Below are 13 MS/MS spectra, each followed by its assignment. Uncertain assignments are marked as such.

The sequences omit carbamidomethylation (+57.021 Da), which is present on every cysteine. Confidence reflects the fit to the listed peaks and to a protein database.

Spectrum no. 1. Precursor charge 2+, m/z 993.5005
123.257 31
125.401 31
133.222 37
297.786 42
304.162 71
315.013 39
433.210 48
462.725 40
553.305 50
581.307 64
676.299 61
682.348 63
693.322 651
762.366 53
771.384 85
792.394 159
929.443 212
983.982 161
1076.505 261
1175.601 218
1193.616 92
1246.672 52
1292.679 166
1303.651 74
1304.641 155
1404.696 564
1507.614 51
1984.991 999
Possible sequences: {"VGSSLHTQVFHVPYEER at M+1": 0.99}
Matched peaks:
304.162	y2
433.210	y3
581.307	b6
676.299	y5-NH3
682.348	b7
693.322	y5
762.366	y12-H2O²⁺
771.384	y12²⁺
792.394	y6
929.443	y7
983.982	precursor-H2O²⁺
1076.505	y8
1175.601	y9
1193.616	b11
1292.679	b12
1303.651	y10
1404.696	y11
1984.991	precursor

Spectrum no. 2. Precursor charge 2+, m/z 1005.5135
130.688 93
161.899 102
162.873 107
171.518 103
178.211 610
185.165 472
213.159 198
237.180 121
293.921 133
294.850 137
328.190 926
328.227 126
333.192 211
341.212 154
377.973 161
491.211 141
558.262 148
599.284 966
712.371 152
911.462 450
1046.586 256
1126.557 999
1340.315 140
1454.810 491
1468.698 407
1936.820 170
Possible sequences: none found

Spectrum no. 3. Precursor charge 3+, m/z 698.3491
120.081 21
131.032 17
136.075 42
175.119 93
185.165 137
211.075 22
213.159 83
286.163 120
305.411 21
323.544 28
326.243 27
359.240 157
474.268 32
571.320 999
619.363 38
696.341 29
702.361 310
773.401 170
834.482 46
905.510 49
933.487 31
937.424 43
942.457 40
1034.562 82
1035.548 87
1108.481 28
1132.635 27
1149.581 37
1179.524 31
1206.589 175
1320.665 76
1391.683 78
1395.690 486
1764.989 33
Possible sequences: {"LVILHEEAEDGNAMPDLAR": 0.99}
Matched peaks:
175.119	y1
185.165	a2
213.159	b2
286.163	y5²⁺
326.243	b3
359.240	y3
474.268	y4
571.320	y5
696.341	b13²⁺
702.361	y6
773.401	y7
834.482	b7
905.510	b8
1034.562	b9
1149.581	b10
1206.589	b11
1320.665	b12
1391.683	b13

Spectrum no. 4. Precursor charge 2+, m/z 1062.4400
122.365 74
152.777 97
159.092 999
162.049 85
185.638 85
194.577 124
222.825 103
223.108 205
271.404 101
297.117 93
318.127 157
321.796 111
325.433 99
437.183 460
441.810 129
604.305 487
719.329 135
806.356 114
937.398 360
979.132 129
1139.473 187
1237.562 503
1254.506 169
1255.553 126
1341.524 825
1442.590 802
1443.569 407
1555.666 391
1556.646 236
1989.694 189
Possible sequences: {"SYWMLTSDSDMSDVENSR at M+1": 0.99}
Matched peaks:
159.092	Imm-W
223.108	a2
318.127	internal WM
437.183	b3
604.305	y5
719.329	y6
806.356	y7
937.398	y8
1139.473	y10
1254.506	y11
1341.524	y12
1442.590	y13
1555.666	y14

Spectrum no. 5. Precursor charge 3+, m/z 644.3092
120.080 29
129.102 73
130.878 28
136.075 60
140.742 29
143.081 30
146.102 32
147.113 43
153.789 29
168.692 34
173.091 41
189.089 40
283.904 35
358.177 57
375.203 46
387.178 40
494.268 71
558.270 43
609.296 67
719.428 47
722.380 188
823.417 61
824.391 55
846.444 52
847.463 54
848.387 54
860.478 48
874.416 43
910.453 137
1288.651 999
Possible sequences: {"QFVEATDGATSTLDSIM(+15.99)K at M+1": 0.90}
Matched peaks:
120.080	Imm-F
129.102	y1-H2O
147.113	y1
358.177	b3-NH3
375.203	b3
494.268	y4
609.296	y5
722.380	y6
823.417	y7
848.387	b8
910.453	y8

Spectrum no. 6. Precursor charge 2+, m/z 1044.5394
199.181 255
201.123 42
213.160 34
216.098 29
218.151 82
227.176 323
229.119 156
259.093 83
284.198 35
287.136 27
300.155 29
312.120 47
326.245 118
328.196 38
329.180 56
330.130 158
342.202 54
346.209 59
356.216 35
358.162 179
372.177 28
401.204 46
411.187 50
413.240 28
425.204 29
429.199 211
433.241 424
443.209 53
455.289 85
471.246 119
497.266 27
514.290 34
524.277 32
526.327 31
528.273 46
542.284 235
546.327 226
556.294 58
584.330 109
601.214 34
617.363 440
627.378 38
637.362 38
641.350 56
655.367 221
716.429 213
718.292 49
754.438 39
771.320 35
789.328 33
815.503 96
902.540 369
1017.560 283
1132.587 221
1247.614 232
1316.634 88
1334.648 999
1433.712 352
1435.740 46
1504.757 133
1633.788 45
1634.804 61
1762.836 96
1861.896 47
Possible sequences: {"LIVEEAVSDDN(+0.98)SVVALSQAK": 0.99}
Matched peaks:
199.181	a2
201.123	y2-NH3
213.160	internal IV
216.098	internal SQ
218.151	y2
227.176	b2
229.119	internal VE
259.093	internal EE
284.198	internal VAL
287.136	internal SQA
300.155	internal EAV
312.120	internal EEA-H2O
326.245	b3
328.196	y3-H2O
329.180	y3-NH3
330.130	internal EEA
342.202	internal IVE
346.209	y3
358.162	internal VEE
401.204	internal N(+0.98)SVV
429.199	internal VEEA
433.241	y4
455.289	b4
471.246	internal IVEE
546.327	y5
584.330	b5
617.363	y6
637.362	b6-H2O
655.367	b6
716.429	y7
754.438	b7
815.503	y8
902.540	y9
1017.560	y10
1132.587	y11
1247.614	y12
1316.634	y13-H2O
1334.648	y13
1433.712	y14
1504.757	y15
1633.788	y16
1634.804	y16 iso1
1762.836	y17
1861.896	y18

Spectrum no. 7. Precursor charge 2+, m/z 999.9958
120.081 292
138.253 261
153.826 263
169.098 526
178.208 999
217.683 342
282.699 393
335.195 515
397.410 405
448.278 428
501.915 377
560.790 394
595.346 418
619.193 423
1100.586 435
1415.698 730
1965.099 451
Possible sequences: {"PATTNVAEDVFMQFITSK": 0.90}
Matched peaks:
120.081	Imm-F
169.098	b2
335.195	y3
448.278	y4
595.346	y5
1100.586	y9
1415.698	y12

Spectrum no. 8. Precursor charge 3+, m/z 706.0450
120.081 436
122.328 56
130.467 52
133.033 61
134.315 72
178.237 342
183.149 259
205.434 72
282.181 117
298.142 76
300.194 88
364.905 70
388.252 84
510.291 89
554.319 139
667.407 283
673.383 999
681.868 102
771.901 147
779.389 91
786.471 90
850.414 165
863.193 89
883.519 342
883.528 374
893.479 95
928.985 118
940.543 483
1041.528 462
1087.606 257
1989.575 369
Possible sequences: {"LSVLDLSDN(+0.98)AFGPIGVEGLAK": 0.85}
Matched peaks:
120.081	Imm-F
282.181	b3-H2O
300.194	b3
388.252	y4
510.291	b5-H2O
673.383	y7
786.471	y8
883.528	y9
940.543	y10
1087.606	y11

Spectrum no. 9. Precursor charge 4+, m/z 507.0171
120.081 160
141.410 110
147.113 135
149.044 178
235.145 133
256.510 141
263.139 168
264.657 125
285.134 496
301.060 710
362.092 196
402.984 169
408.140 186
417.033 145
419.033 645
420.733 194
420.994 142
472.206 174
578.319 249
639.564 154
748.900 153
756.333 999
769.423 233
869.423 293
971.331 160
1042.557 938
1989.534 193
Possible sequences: {"FHPTASDLLTTAAHDLSVK at M+1": 0.90}
Matched peaks:
120.081	Imm-F
147.113	y1
285.134	b2
420.733	y8²⁺
472.206	internal PTASD
578.319	y11²⁺
756.333	b7
769.423	y7
869.423	b8
1042.557	y10

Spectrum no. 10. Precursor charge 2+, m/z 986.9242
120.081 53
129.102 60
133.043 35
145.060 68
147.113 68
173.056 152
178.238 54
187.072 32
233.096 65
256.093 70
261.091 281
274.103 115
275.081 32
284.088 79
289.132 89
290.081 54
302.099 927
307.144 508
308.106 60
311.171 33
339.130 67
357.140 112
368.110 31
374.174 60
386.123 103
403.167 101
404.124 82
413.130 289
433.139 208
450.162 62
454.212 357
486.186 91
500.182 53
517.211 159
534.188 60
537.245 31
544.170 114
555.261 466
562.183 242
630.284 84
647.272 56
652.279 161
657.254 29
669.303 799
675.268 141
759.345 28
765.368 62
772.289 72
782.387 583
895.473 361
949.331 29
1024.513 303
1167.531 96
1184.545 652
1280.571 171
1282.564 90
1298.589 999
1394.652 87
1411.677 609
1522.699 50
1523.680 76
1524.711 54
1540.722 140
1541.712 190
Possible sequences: {"N(+0.98)GEMELNCELLNTFCK": 0.99}
Matched peaks:
120.081	Imm-F
129.102	y1-H2O
133.043	Imm-C(cam)
145.060	a2
147.113	y1
173.056	b2
187.072	internal GE
233.096	internal EM-CO
261.091	internal EM
274.103	a3
275.081	internal NC
284.088	b3-H2O
289.132	y2-H2O
290.081	internal CE
302.099	b3
307.144	y2
308.106	internal FC
374.174	internal MEL
403.167	internal CEL
404.124	internal NCE
433.139	b4
454.212	y3
517.211	internal ELNC
534.188	a5
537.245	y4-H2O
544.170	b5-H2O
555.261	y4
562.183	b5
647.272	a6
652.279	y5-NH3
657.254	b6-H2O
669.303	y5
675.268	b6
765.368	y6-NH3
772.289	b7-NH3
782.387	y6
895.473	y7
949.331	b8
1024.513	y8
1184.545	y9
1280.571	y10-H2O
1298.589	y10
1394.652	y11-NH3
1411.677	y11
1522.699	y12-H2O
1523.680	y12-NH3
1540.722	y12

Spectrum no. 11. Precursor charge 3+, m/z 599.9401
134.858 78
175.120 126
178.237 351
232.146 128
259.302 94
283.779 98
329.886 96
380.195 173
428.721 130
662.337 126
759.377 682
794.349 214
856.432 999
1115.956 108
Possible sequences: {"GEHINQDM(+15.99)PPPENFR at M+1": 0.90}
Matched peaks:
175.120	y1
380.195	y6²⁺
428.721	y7²⁺
662.337	y5
759.377	y6
794.349	b7
856.432	y7

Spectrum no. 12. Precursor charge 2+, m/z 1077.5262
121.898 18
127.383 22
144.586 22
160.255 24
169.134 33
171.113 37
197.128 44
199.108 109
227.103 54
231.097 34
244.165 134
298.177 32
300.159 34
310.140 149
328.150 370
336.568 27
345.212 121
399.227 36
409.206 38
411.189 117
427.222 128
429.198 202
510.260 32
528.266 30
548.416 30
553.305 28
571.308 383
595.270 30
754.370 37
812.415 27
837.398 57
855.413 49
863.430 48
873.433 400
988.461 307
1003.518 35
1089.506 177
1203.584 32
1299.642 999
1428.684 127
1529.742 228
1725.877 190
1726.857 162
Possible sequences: {"TPETPVTEPITN(+0.98)GSSAPETPK": 0.99}
Matched peaks:
169.134	internal PV-CO
171.113	a2
197.128	internal PV
199.108	b2
227.103	internal PE
231.097	internal ET
244.165	y2
298.177	internal TPV
300.159	a3
310.140	b3-H2O
328.150	b3
345.212	y3
399.227	internal TPVT
411.189	b4-H2O
427.222	internal ETPV
429.198	b4
571.308	y5
837.398	b8-H2O
855.413	b8
863.430	y17²⁺
873.433	y9
988.461	y10
1089.506	y11
1299.642	y13
1428.684	y14
1529.742	y15

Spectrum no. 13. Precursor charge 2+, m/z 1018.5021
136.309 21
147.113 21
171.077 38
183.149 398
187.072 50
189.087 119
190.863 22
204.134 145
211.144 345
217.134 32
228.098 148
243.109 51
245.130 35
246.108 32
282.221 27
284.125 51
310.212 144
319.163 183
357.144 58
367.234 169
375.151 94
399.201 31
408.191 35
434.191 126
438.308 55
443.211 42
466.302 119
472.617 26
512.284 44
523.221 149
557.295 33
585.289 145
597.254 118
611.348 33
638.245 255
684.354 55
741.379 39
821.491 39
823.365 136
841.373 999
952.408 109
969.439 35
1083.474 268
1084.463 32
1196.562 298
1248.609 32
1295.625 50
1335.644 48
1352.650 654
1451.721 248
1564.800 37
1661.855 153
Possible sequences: {"STGEPIVGVINQPFYDN(+0.98)GK": 0.99}
Matched peaks:
147.113	y1
171.077	b2-H2O
183.149	internal PI-CO
187.072	internal GE
189.087	b2
204.134	y2
211.144	internal PI
217.134	internal PF-CO
228.098	b3-H2O
243.109	internal NQ
245.130	internal PF
246.108	b3
284.125	internal GEP
310.212	internal PIV
319.163	y3
357.144	b4-H2O
367.234	internal PIVG
375.151	b4
408.191	internal PFY
434.191	y4
466.302	internal PIVGV
523.221	internal PFYD
557.295	a6
585.289	b6
597.254	y5
638.245	internal PFYDN(+0.98)
684.354	b7
741.379	b8
823.365	y7-H2O
841.373	y7
952.408	y8-NH3
969.439	y8
1083.474	y9
1196.562	y10
1295.625	y11
1352.650	y12
1451.721	y13
1564.800	y14
1661.855	y15

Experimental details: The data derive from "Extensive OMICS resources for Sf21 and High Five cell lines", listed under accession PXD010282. Species in the dataset: Spodoptera frugiperda and Trichoplusia ni. The digest was prepared with trypsin. Processing: isotope clusters collapsed and converted to charge 1; other peaks left as measured.